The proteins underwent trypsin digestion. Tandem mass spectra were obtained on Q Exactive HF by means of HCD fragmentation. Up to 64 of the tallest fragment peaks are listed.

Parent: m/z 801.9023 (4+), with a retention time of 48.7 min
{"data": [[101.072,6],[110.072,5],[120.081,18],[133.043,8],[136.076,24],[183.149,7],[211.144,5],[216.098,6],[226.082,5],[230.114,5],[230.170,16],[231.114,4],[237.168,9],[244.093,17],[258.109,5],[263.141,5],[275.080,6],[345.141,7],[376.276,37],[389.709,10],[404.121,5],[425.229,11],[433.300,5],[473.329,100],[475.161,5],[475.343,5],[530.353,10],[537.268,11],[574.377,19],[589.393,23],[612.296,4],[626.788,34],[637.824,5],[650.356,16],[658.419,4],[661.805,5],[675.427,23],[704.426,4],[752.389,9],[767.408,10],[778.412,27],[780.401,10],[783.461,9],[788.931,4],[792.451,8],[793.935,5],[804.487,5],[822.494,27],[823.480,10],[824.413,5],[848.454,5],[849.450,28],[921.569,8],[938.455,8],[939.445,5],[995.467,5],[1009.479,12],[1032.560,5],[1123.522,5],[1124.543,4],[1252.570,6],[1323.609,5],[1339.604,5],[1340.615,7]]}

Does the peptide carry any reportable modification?
Yes. To be listed: a TMT 6/10/11-plex tag on the N-terminus, carbamidomethylation on C2, carbamidomethylation on C6 and a TMT 6/10/11-plex tag on K24.

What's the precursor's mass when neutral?
3203.580 Da. Working: subtract the proton mass 1.00728 from the m/z, then multiply by 4.

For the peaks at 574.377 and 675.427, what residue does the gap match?
With a residue mass of 101.048, threonine (T) matches the gap of 101.050.

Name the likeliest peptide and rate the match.
[+229.1629]-FC[+57.0215]IQAC[+57.0215]NEAGEGPLSQEYVFTTPK[+229.1629] (0.99)

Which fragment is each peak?
- y1, 376.276
- y2, 473.329
- y2²⁺, 237.168
- y3, 574.377
- y4, 675.427
- y5, 822.494
- y6, 921.569
- y13²⁺, 848.454
- b2, 537.268
- b3, 650.356
- b4, 778.412
- b5, 849.450
- b6, 1009.479
- b7, 1123.522
- b8, 1252.570
- b9, 1323.609
- y5-H2O, 804.487
- internal PL-CO, 183.149
- internal PL, 211.144
- internal SQ, 216.098
- internal NE-H2O, 226.082
- internal QE-CO, 230.114
- internal NE, 244.093
- internal QE, 258.109
- internal YV, 263.141
- internal C[+57.0215]N, 275.080
- internal SQE, 345.141
- internal C[+57.0215]NE, 404.121
- internal AC[+57.0215]NE, 475.161
- immonium Q, 101.072
- immonium F, 120.081
- immonium C(cam), 133.043
- immonium Y, 136.076
- intact tag, 230.170

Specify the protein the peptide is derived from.
Fibronectin type III domain containing 3a (Fndc3a, A0A8I6AXU9), residues 1041 to 1064.

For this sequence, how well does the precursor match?
Compared with the calculated m/z (801.8991), the error amounts to +4.0 ppm.

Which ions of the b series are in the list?
b2, b3, b4, b5, b6, b7, b8 and b9.

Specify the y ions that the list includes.
y1, y2, y3, y4, y5, y6 and y13.